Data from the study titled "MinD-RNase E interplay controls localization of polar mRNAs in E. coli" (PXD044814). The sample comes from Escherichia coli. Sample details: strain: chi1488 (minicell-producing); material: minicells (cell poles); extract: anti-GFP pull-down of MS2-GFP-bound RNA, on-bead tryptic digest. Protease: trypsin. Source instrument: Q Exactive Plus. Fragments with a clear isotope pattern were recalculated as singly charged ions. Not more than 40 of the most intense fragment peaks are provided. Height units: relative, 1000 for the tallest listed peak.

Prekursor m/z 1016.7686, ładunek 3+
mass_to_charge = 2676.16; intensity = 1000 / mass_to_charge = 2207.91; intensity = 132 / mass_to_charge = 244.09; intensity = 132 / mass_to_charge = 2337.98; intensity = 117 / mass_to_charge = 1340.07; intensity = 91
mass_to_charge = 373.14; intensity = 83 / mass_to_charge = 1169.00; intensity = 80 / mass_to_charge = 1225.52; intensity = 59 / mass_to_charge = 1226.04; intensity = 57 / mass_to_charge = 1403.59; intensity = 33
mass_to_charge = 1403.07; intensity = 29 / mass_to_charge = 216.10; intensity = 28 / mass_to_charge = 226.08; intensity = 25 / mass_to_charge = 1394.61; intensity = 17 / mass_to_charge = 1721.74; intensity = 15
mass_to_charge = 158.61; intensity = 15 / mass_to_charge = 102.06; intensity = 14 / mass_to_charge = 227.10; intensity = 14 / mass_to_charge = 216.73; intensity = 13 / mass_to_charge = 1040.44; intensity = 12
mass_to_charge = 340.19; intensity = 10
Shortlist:
1. NEEPEIEEEIDESEDETVDEERVER, probability 90%
PTMs: none; Molecular formula: C122H190N32O59; Precursor error: -0.4 ppm; Intensity explained: 81%; Bond coverage: 6 of 24; Precursor neutral mass: 3047.284 Da; Order taken from the database: N1-E2, P4-E5, E8-D11, E12-R25
Peak labels:
- 2676.16: y22
- 2207.91: y18
- 244.09: b2
- 373.14: b3
- 1169.00: y19²⁺
- 1225.52: y20²⁺
- 216.10: a2
- 226.08: b2-H2O
- 1394.61: y23-NH3²⁺
- 1721.74: y14
- 102.06: immonium E
- 227.10: internal-EP
- 340.19: internal-PEI